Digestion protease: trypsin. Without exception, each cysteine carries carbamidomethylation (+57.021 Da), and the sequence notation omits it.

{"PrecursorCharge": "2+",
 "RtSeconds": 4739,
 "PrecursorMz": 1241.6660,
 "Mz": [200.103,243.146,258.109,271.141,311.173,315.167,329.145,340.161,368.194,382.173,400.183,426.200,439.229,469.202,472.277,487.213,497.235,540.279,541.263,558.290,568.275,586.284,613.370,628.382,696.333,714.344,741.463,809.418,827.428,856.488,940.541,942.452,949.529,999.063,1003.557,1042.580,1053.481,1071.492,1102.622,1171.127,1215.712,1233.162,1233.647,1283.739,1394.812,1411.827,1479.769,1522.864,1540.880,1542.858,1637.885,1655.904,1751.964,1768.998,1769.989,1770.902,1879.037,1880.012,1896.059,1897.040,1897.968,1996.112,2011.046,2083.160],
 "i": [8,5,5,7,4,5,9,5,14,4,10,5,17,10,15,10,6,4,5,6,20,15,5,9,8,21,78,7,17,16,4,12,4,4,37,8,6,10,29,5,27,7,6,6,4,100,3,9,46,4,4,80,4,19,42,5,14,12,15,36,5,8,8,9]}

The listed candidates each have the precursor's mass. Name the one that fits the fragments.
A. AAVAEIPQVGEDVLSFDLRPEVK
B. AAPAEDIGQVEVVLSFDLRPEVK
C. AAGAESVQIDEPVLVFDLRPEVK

C - AAGAESVQIDEPVLVFDLRPEVK.

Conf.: confident, 99%
Fragment matches: y12 at 1411.83, y14 at 1655.90, y6 at 741.46, y13 at 1540.88, y8 at 1003.56, y16 at 1897.04, y9 at 1102.62, y10 at 1215.71, b8 at 714.34, b7-18 at 568.28, y15 at 1769.00, b9 at 827.43, y7 at 856.49, y4 at 472.28, b7 at 586.28, y16-18 at 1879.04, b10 at 942.45, y16-17 at 1880.01, b11 at 1071.49, b5 at 400.18, b6 at 487.21, b6-18 at 469.20, AGAE internal at 329.15, y5 at 628.38, y13-18 at 1522.86, y18 at 2083.16, b8-18 at 696.33, y17 at 1996.11, b3 at 200.10, b19 at 2011.05, b4 at 271.14, precursor-17^2 at 1233.16, b9-18 at 809.42, a7 at 558.29, b11-18 at 1053.48, SVQ internal at 315.17, GAE internal at 258.11, a4 at 243.15, b5-18 at 382.17, y15-17 at 1751.96, y12-17 at 1394.81, y14-18 at 1637.89, b15 at 1479.77